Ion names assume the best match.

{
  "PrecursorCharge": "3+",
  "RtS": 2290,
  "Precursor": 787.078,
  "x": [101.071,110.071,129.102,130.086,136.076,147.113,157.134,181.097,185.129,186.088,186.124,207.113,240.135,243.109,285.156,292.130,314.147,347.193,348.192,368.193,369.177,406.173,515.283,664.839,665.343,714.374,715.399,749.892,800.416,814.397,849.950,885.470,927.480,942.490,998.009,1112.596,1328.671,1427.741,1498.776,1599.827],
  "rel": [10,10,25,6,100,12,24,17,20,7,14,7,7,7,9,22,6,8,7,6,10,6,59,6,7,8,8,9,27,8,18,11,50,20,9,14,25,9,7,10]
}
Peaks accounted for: 136.076 (imm(Y)) | 515.283 (y5) | 927.480 (y9) | 800.416 (y16 2+) | 1328.671 (y13) | 129.102 (y1-H2O) | 157.134 (a2) | 292.130 (int. YQ) | 185.129 (b2) | 942.490 (y19 2+) | 849.950 (y17 2+) | 1112.596 (y11) | 186.124 (int. GK) | 147.113 (y1) | 885.470 (y18 2+) | 1599.827 (y16) | 369.177 (int. PAAE) | 101.071 (imm(Q)) | 1427.741 (y14) | 998.009 (b20-H2O 2+) | 285.156 (int. NAV) | 749.892 (y15 2+) | 715.399 (y7) | 814.397 (b16-NH3 2+) | 347.193 (y3) | 714.374 (y14 2+) | 665.343 (y13 2+ 13C) | 240.135 (int. PAA) | 243.109 (int. QN) | 348.192 (b3) | 1498.776 (y15) | 186.088 (int. NA) | 664.839 (y13 2+) | 314.147 (int. QNA) | 130.086 (y1-NH3) | 406.173 (int. YQN)
Rank 1: LAYQNAVTAVSEGKPDSIPAAEK 0.99
Modifications: none
Chemical formula: C103H167N27O36
Calculated mass: 2358.2067 Da
Bond coverage: 15 of 22
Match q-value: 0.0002
Precursor neutral mass: 2358.212 Da
Specificity: one end was not made by the enzyme

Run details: The proteins had been digested by trypsin. Fragmentation technique: HCD.